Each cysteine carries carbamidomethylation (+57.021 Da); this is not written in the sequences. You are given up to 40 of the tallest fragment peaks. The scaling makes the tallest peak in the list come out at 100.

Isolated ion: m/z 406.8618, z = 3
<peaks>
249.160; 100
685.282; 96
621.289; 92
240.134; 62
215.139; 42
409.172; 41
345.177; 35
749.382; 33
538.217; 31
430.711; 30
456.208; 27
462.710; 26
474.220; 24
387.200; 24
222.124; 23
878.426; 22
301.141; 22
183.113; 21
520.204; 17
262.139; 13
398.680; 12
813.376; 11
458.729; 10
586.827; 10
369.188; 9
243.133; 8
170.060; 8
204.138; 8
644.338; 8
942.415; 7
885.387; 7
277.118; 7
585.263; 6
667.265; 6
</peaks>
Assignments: 249.160 a2+, 685.282 y5+, 621.289 y5-CH4SO+, 215.139 internal-IE-CO, 409.172 y3+, 345.177 y3-CH4SO+, 749.382 y6-CH4SO+, 538.217 y4+, 462.710 y7-H2O++, 474.220 y4-CH4SO+, 878.426 y7-CH4SO+, 520.204 y4-H2O+, 262.139 y2+, 398.680 y6-NH3++, 813.376 y6+, 243.133 internal-IE, 942.415 y7+, 277.118 internal-FE, 667.265 y5-H2O+
Suggested sequence: YIEKFEM[Oxidation]DK
Confidence: 99%
Chemical formula: C55H83N11O18S | Precursor mass error: -0.2 ppm | Explained intensity: 69% | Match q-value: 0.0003 | Measured neutral mass: 1217.564 Da | Order not shown by the fragments: Y1-I2, D8-K9

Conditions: Sample source (organism): Salmo salar. Conditions of this sample: material: blood plasma. Protein cleavage by trypsin. The peptides were measured on Q Exactive.